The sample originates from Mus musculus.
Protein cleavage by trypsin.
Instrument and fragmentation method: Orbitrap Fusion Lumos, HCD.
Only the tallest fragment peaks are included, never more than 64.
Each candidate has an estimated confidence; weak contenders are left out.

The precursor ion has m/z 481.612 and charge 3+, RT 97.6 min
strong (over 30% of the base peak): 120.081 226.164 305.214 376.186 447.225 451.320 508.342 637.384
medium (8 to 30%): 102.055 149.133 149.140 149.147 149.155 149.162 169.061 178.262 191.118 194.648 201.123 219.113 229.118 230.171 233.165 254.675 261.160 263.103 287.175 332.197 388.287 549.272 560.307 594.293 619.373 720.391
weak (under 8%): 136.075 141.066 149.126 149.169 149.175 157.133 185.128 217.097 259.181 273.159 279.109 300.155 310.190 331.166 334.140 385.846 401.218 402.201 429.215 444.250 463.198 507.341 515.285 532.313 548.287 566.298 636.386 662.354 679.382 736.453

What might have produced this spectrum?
{"FALFDLVEGK(tmtpro)": "99%"}

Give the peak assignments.
102.055 (E immonium), 120.081 (F immonium), 157.133 (internal AL-CO), 185.128 (internal AL), 191.118 (a2), 201.123 (internal DL-CO), 219.113 (b2), 226.164 (y1++), 229.118 (internal DL), 233.165 (internal LF-CO), 254.675 (y2++), 261.160 (internal LF), 263.103 (internal FD), 305.214 (cleaved tag), 310.190 (y3-H2O++), 332.197 (b3), 376.186 (internal LFD), 447.225 (internal ALFD), 451.320 (y1), 508.342 (y2), 566.298 (a5), 594.293 (b5), 619.373 (y3-H2O), 637.384 (y3), 736.453 (y4)

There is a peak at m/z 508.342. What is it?
The peak at m/z 508.342 comes from y2, that is, the last 2 residues (GK), charge 1+.